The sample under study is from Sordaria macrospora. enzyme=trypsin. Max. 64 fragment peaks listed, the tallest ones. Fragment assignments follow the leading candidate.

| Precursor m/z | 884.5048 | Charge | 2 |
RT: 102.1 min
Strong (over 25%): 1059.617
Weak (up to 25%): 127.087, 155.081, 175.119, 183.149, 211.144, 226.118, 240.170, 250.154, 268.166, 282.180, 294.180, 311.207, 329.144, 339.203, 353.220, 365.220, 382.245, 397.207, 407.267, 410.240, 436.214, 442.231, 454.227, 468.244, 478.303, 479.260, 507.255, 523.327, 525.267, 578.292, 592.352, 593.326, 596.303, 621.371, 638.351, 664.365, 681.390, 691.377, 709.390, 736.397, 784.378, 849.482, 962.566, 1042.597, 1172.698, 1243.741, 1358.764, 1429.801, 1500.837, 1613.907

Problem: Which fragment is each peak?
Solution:
m/z 175.12: y1
m/z 621.37: y5
m/z 736.40: y6
m/z 849.48: y7
m/z 962.57: y8
m/z 1059.62: y9
m/z 1172.70: y10
m/z 1243.74: y11
m/z 1358.76: y12
m/z 1429.80: y13
m/z 1500.84: y14
m/z 155.08: b2
m/z 268.17: b3
m/z 339.20: b4
m/z 410.24: b5
m/z 525.27: b6
m/z 596.30: b7
m/z 709.39: b8
m/z 1042.60: y9-NH3
m/z 250.15: b3-H2O
m/z 507.26: b6-H2O
m/z 578.29: b7-H2O
m/z 691.38: b8-H2O
m/z 127.09: a2
m/z 240.17: a3
m/z 311.21: a4
m/z 382.25: a5
m/z 681.39: a8
m/z 183.15: int PL-CO
m/z 211.14: int PL
m/z 282.18: int PLA
m/z 329.14: int AADA
m/z 353.22: int PLAA
m/z 397.21: int DAIP
m/z 468.24: int PLAAD

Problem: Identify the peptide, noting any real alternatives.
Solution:
#1 GPLAADAIPLLDLAYVR: confident

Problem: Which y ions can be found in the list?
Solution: y1, y5, y6, y7, y8, y9, y10, y11, y12, y13 and y14.

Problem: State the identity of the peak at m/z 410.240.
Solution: m/z 410.240 represents b5, namely the first 5 residues (GPLAA), charge 1+.

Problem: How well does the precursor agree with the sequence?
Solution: Compared with the calculated m/z (884.5038), the error amounts to +1.1 ppm.

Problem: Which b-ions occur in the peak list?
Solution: b2, b3, b4, b5, b6, b7 and b8.